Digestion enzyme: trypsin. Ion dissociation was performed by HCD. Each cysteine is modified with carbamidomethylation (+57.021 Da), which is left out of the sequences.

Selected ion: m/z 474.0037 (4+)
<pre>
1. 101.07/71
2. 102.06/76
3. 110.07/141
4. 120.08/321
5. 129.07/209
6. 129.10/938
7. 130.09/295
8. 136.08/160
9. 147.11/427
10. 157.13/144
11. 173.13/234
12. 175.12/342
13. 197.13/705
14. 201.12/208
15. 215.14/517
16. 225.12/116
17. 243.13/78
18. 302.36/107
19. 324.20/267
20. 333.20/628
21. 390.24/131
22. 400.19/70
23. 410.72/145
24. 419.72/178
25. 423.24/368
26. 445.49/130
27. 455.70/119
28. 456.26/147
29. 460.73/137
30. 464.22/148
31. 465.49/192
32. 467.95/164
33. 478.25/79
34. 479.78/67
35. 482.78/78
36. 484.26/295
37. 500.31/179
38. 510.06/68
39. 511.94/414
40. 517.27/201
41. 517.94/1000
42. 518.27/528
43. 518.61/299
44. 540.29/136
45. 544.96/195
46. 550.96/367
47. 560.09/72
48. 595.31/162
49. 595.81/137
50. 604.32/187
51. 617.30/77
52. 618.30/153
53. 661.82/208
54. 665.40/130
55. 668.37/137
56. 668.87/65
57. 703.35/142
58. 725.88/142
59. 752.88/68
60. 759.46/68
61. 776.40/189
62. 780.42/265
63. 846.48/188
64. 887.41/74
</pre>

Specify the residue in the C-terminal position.
Residue: lysine (K).

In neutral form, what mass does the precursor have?
(m/z − 1.00728) × 4 = 1891.986 Da.

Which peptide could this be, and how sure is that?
{"EIVTDKQDALDFKKDK": 0.99}

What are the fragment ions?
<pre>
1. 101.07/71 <imm Q>
2. 102.06/76 <a1>
3. 110.07/141 <n/a>
4. 120.08/321 <imm F>
5. 129.07/209 <n/a>
6. 129.10/938 <y1-H2O>
7. 130.09/295 <y1-NH3>
8. 136.08/160 <n/a>
9. 147.11/427 <y1>
10. 157.13/144 <n/a>
11. 173.13/234 <VT-CO internal>
12. 175.12/342 <n/a>
13. 197.13/705 <n/a>
14. 201.12/208 <VT internal>
15. 215.14/517 <a2>
16. 225.12/116 <b2-H2O>
17. 243.13/78 <b2>
18. 302.36/107 <n/a>
19. 324.20/267 <n/a>
20. 333.20/628 <y5²⁺>
21. 390.24/131 <y3>
22. 400.19/70 <n/a>
23. 410.72/145 <n/a>
24. 419.72/178 <n/a>
25. 423.24/368 <n/a>
26. 445.49/130 <n/a>
27. 455.70/119 <n/a>
28. 456.26/147 <n/a>
29. 460.73/137 <n/a>
30. 464.22/148 <n/a>
31. 465.49/192 <n/a>
32. 467.95/164 <n/a>
33. 478.25/79 <n/a>
34. 479.78/67 <n/a>
35. 482.78/78 <y8²⁺>
36. 484.26/295 <y12³⁺>
37. 500.31/179 <n/a>
38. 510.06/68 <n/a>
39. 511.94/414 <n/a>
40. 517.27/201 <n/a>
41. 517.94/1000 <y13³⁺>
42. 518.27/528 <n/a>
43. 518.61/299 <n/a>
44. 540.29/136 <y9²⁺>
45. 544.96/195 <n/a>
46. 550.96/367 <y14³⁺>
47. 560.09/72 <n/a>
48. 595.31/162 <y10-H2O²⁺>
49. 595.81/137 <y10-NH3²⁺>
50. 604.32/187 <y10²⁺>
51. 617.30/77 <n/a>
52. 618.30/153 <n/a>
53. 661.82/208 <n/a>
54. 665.40/130 <y5>
55. 668.37/137 <y11²⁺>
56. 668.87/65 <n/a>
57. 703.35/142 <n/a>
58. 725.88/142 <y12²⁺>
59. 752.88/68 <n/a>
60. 759.46/68 <n/a>
61. 776.40/189 <y13²⁺>
62. 780.42/265 <y6>
63. 846.48/188 <n/a>
64. 887.41/74 <n/a>
</pre>

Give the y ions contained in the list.
y1, y3, y5, y6, y8, y9, y10, y11, y12, y13 and y14.

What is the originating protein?
Cyclin-dependent kinase 12 (CDK12, Q9NYV4), residues 791 to 806.

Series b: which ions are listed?
b2.

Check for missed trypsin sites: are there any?
Yes, 3: after K6, K13 and K14.